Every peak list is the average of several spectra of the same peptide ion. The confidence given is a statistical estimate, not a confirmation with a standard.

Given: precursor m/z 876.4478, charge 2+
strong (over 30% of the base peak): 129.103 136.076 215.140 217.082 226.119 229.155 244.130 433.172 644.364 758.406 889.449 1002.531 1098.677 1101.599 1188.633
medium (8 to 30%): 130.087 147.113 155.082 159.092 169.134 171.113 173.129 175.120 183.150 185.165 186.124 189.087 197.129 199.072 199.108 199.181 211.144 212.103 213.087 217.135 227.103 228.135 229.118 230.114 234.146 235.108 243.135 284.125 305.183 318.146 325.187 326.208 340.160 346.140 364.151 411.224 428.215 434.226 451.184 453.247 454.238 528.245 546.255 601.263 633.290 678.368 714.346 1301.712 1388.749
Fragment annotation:
| m/z | ion |
|---|---|
| 147.113 | y1+ |
| 234.146 | y2+ |
| 305.183 | y3+ |
| 434.226 | y4+ |
| 644.364 | y6+ |
| 758.406 | y7+ |
| 889.449 | y8+ |
| 1002.531 | y9+ |
| 1101.599 | y10+ |
| 1188.633 | y11+ |
| 1301.712 | y12+ |
| 1388.749 | y13+ |
| 217.082 | b2+ |
| 364.151 | b3+ |
| 451.184 | b4+ |
| 129.103 | y1-H2O+ |
| 130.087 | y1-NH3+ |
| 199.072 | b2-H2O+ |
| 346.140 | b3-H2O+ |
| 433.172 | b4-H2O+ |
| 546.255 | b5-H2O+ |
| 633.290 | b6-H2O+ |
| 189.087 | a2+ |
| 183.150 | internal PI-CO |
| 211.144 | internal PI |
| 212.103 | internal NP |
| 215.140 | internal IE-CO |
| 235.108 | internal FS |
| 243.135 | internal IE |
| 325.187 | internal NPI |
| 411.224 | internal PIEA |
| 454.238 | internal NPIE |
Peptide candidates:
  DTFSLSVLMNPIEASK (very high, 99%)
Formula: C77H126N18O26S
Theoretical neutral mass: 1750.8811 Da
Order not fixed by the main ion series: D1-T2, P11-I12

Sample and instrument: Origin (species): Escherichia coli. Fragmented by HCD.